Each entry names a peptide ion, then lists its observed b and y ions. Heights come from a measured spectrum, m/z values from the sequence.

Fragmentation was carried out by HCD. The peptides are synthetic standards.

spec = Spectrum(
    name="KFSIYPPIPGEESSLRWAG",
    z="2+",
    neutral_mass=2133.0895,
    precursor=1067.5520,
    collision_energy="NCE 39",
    MZ=[276.1707, 363.2027, 476.2867, 489.2568, 594.7858, 602.3409, 639.3501, 689.3729, 748.3806, 776.4050, 905.4476, 1034.4901, 1091.5116, 1188.5643, 1301.6484, 1398.7012, 1495.7540],
    relInt=[35, 22, 10, 10, 11, 9, 9, 10, 18, 40, 26, 5, 10, 100, 7, 28, 40],
    label=["b2", "b3", "b4", "y4", "y11^2+", "y5", "b5", "y6", "y14^2+", "y7", "y8", "y9", "y10", "y11", "y12", "y13", "y14"]
)

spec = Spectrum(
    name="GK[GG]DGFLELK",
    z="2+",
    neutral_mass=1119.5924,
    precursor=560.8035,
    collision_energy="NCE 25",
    MZ=[147.1128, 260.1969, 300.1666, 389.2395, 415.1936, 472.2150, 502.3235, 532.2928, 619.2834, 649.3920, 706.4134, 732.3675, 821.4404, 861.4101, 974.4942],
    relInt=[13, 24, 27, 11, 10, 2, 7, 42, 5, 4, 18, 8, 100, 14, 12],
    label=["y1", "y2", "b2", "y3", "b3", "b4", "y4", "y8^2+", "b5", "y5", "y6", "b6", "y7", "b7", "b8"]
)

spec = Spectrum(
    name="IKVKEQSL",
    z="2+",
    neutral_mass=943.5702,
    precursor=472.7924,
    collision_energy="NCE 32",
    MZ=[132.1019, 219.1339, 242.1863, 341.2547, 347.1925, 407.2451, 416.2504, 469.3497, 476.2351, 598.3923, 604.3301, 703.3985, 726.4509, 813.4828, 831.4935],
    relInt=[15, 25, 18, 9, 7, 10, 49, 1, 5, 3, 30, 100, 6, 9, 42],
    label=["y1", "y2", "b2", "b3", "y3", "b7^2+", "y7^2+", "b4", "y4", "b5", "y5", "y6", "b6", "b7", "y7"]
)